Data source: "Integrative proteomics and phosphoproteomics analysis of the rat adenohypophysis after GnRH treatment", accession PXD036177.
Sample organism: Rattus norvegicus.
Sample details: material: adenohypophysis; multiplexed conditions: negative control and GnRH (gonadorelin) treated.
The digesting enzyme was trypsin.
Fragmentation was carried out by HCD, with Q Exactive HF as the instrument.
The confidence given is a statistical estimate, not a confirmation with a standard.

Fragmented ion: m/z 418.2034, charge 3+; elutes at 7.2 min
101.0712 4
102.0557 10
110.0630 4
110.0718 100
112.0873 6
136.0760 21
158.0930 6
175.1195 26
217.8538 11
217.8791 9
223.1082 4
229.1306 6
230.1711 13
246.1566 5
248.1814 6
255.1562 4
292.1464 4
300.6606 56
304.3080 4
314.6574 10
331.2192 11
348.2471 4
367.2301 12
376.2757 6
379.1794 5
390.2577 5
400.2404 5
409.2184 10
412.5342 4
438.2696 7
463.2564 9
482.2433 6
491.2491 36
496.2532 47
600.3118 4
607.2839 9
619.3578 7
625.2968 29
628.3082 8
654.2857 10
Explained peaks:
102.0557 imm E
110.0718 imm H
112.0873 imm R-NH3
136.0760 imm Y
158.0930 y1-NH3+
175.1195 y1+
229.1306 y2-NH3+
230.1711 intact tag
246.1566 y2+
314.6574 b3++
331.2192 b1+
379.1794 b4++
409.2184 y3+
463.2564 a2+
491.2491 b2+
496.2532 y4+
600.3118 a3+
607.2839 y5-H2O+
625.2968 y5+
628.3082 b3+
Candidate: [TMT6plex]-TC[Carbamidomethyl]HESYAR, confident
Modified residues: a TMT 6/10/11-plex tag on the N-terminus and carbamidomethylation on C2
Precursor error: +1.2 ppm
Cleavages seen: 7 of 7
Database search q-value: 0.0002
Protein: alpha-1,2-Mannosidase (Man1c1, A0A8I5ZVG8)
Protein's organism: Rattus norvegicus
Order taken from the database: none